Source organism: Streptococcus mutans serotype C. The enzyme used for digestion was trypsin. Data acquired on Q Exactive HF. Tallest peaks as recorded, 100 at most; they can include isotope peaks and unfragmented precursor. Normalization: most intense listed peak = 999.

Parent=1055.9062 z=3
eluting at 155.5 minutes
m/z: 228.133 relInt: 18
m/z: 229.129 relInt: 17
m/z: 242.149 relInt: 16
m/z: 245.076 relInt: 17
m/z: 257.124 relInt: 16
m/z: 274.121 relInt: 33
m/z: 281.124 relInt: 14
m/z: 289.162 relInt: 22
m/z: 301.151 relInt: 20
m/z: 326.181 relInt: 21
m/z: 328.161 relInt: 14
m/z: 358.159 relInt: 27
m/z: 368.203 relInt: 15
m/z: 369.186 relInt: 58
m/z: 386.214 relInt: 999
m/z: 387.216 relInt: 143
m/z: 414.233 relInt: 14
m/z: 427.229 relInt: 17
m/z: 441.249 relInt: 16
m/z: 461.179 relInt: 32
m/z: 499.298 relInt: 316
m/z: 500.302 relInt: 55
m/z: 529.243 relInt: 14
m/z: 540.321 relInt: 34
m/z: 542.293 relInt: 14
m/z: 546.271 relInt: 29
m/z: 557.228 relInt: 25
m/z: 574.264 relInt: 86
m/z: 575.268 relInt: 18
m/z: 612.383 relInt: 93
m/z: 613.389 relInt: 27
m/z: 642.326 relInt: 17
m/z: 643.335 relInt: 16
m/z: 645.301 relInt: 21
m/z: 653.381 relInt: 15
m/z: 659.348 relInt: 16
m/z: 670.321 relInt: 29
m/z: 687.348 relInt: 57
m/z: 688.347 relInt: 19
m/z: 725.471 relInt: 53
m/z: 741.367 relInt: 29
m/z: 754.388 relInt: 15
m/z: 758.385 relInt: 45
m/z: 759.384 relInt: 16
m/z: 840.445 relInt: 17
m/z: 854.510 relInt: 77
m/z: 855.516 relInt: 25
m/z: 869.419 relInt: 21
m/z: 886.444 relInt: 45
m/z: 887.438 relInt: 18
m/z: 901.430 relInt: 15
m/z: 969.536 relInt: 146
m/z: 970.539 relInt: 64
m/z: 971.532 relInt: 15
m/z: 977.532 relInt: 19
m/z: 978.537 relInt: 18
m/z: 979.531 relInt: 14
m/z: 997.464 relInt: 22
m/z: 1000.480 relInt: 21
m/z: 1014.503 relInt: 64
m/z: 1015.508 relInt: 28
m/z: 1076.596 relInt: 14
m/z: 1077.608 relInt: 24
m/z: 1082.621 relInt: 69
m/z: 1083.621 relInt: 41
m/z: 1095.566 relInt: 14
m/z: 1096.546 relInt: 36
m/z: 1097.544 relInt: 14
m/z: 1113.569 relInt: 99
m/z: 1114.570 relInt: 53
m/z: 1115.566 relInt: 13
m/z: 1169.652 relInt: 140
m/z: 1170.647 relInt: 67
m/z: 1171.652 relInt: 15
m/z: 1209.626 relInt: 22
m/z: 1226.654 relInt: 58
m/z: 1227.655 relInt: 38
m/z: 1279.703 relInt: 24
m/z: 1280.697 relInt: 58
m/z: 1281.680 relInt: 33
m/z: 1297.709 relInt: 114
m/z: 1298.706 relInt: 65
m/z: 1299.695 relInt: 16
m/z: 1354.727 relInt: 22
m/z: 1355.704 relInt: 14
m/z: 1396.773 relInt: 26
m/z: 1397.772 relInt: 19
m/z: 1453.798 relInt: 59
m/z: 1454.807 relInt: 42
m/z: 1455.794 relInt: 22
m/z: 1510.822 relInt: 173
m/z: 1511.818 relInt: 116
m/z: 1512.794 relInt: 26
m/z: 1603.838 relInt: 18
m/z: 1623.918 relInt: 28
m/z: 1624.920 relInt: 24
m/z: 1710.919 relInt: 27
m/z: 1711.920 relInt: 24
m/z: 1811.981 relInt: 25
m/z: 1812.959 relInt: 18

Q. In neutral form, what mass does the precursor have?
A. Computed: 3164.697 Da. Method: (m/z − 1.00728) × 3.

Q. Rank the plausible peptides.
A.
#1 LC[+57.0215]SNVLAQQVIQTSLGGVQSIDELLLPGGR, probability 99%

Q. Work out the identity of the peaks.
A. 386.214 = y4, 499.298 = y5, 1510.822 = y15, 969.536 = y9, 387.216 = y4 isotope, 1169.652 = y11, 1511.818 = y15 isotope, 1297.709 = y12, 1113.569 = b10, 612.383 = y6, 574.264 = b5, 854.510 = y8, 1082.621 = y10, 1170.647 = y11 isotope, 1298.706 = y12 isotope, 970.539 = y9 isotope, 1014.503 = b9, 1453.798 = y14, 369.186 = y4-NH3, 1226.654 = b11, 687.348 = b6, 500.302 = y5 isotope, 1114.570 = b10 isotope, 725.471 = y7, 758.385 = b7, 886.444 = b8, 1454.807 = y14 isotope, 1083.621 = y10 isotope, 1227.655 = b11 isotope, 1096.546 = b10-NH3, 274.121 = b2, 461.179 = C[+57.0215]SNV internal, 670.321 = b6-NH3, 546.271 = a5, 1015.508 = b9 isotope, 613.389 = y6 isotope, 358.159 = IDE internal, 1396.773 = y13, 855.516 = y8 isotope, 1811.981 = y18, 1279.703 = y12-H2O, 1209.626 = b11-NH3, 289.162 = y3, 869.419 = b8-NH3, 301.151 = SNV internal, 688.347 = b6 isotope, 1397.772 = y13 isotope, 575.268 = b5 isotope, 228.133 = QV internal, 229.129 = QQ-CO internal, 427.229 = AQQV internal, 245.076 = DE internal, 242.149 = IQ internal, 759.384 = b7 isotope, 257.124 = QQ internal, 1171.652 = y11 2nd isotope, 368.203 = y4-H2O, 328.161 = AQQ internal, 414.233 = SNVL internal, 1095.566 = b10-H2O, 1076.596 = y21 2+, 1097.544 = b10-NH3 isotope, 1115.566 = b10 2nd isotope

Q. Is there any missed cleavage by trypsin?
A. None present.

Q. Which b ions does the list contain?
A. b2, b5, b6, b7, b8, b9, b10 and b11.